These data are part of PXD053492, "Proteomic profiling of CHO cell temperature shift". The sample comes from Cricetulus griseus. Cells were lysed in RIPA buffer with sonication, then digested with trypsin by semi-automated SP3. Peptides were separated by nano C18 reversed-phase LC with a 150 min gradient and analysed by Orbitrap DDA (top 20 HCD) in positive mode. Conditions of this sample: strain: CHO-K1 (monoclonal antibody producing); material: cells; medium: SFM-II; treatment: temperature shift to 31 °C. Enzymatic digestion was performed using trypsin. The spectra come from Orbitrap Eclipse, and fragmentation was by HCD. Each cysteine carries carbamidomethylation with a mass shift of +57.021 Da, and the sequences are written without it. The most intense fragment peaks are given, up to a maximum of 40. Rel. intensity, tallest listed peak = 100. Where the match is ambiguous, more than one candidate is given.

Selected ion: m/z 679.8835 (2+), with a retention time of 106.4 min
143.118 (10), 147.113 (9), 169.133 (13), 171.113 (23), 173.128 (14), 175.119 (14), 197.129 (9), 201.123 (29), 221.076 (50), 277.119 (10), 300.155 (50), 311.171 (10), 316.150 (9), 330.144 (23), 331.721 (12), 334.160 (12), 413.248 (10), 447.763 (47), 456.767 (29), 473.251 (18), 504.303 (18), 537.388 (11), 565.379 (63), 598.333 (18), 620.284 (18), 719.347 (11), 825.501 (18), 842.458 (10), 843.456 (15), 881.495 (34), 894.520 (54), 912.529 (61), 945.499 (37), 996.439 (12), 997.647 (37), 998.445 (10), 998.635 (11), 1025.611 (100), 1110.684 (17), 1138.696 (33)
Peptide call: VRVPLPYSILSD
Assignment confidence: very high
Theoretical neutral mass: 1357.7606 Da
Intensity explained: 60%
Source protein: Ribosomal L1 domain-containing protein 1 (Rsl1d1, G3GWL7)
Protein's organism: Cricetulus griseus
Observed mass: 1357.752 Da
Specificity: one end was not made by the enzyme
Stretches of unproven order: V1-L5, S11-D12
Peaks accounted for: b9 at 1025.611, b5 at 565.379, b8 at 912.529, b8-H2O at 894.520, y2 at 221.076, b8-H2O 2+ at 447.763, b10 at 1138.696, b8 2+ at 456.767, int(SI) at 201.123, b9-H2O 2+ at 504.303, b7 at 825.501, int(SI-CO) at 173.128, int(VP-CO) at 169.133, b6 2+ at 331.721, y3 at 334.160, a5 at 537.388, b7 2+ at 413.248, int(VP) at 197.129, y3-H2O at 316.150